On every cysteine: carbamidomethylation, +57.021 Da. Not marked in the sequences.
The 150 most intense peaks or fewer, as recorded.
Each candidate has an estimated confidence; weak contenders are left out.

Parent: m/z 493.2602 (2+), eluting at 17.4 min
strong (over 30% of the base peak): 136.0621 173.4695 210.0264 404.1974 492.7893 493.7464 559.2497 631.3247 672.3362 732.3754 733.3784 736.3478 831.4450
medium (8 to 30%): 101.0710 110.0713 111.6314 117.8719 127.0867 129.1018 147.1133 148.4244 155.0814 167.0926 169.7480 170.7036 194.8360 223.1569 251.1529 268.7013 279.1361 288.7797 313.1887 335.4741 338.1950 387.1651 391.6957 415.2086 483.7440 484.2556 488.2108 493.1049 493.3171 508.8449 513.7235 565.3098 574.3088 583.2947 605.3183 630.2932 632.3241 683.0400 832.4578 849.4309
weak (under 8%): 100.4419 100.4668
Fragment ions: y1+ (147.1133), y5+ (574.3088), y6+ (631.3247), y7+ (732.3754), y8+ (831.4450), b2+ (155.0814), y1-H2O+ (129.1018), a2+ (127.0867), prec-H2O++ (484.2556), y6+ 13C (632.3241), y7+ 13C (733.3784)
Peptide call: GPVTGPVCAK (confident)
Modified residues: only the fixed ones; Calculated mass: 984.5063 Da; Error: -0.4 ppm; Cleavages seen: 5 of 9; Protein match: Threonine synthase (SJAG_00432, B6JVL7); Protein positions: 318-327; Residues whose order the peaks leave open: G1-P2, P6-A9

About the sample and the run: Source organism: Schizosaccharomyces japonicus. Conditions of this sample: material: vegetative cells; genotype: Pab2-TurboID fusion; treatment: bait: Pab2-TurboID proximity labeling; extract: streptavidin enrichment of biotinylated proteins. The protease here was trypsin. Fragmentation was carried out by HCD, with Orbitrap Fusion as the instrument.